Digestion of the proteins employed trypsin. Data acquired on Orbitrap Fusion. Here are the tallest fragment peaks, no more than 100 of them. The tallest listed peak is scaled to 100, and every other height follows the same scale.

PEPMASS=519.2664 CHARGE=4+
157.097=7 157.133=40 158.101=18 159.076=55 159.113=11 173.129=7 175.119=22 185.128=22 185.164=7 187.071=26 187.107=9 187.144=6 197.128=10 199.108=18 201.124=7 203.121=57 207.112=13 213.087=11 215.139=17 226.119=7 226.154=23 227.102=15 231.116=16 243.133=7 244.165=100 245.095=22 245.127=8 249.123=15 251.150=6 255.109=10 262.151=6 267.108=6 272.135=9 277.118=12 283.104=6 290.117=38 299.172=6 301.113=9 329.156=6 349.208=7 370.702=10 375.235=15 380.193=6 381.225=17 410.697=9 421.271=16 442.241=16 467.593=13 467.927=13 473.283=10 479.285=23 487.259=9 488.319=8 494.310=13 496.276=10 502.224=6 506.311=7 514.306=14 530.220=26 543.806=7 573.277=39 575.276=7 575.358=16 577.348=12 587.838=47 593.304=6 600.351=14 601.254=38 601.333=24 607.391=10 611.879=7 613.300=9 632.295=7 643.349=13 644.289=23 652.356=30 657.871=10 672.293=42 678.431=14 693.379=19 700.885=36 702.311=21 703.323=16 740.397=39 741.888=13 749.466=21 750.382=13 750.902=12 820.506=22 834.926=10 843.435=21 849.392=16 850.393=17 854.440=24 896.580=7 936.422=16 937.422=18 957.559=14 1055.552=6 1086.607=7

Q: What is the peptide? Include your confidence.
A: SAMVGENGELEHAAAILHPK [confident, 99%]

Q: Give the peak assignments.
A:
159.076  b(2)
226.154  y(2)-H2O
244.165  y(2)
283.104  int(GEN-H2O)
290.117  b(3)
301.113  int(GEN)
375.235  y(7)++
380.193  int(LEH)
381.225  y(3)
479.285  y(9)++
494.310  y(4)
543.806  y(10)++
600.351  y(11)++
607.391  y(5)
678.431  y(6)
693.379  y(13)++
741.888  y(14)-NH3++
749.466  y(7)
820.506  y(8)
834.926  y(16)-NH3++
843.435  y(16)++
957.559  y(9)
1086.607  y(10)
Probably mixed in: DREEAAPEFADRLVAINR, 4+, precursor 518.77. Ions: y(1) 175.119, b(2) 272.135, y(4) 473.283, b(4) 530.220, b(5) 601.254, b(6) 672.293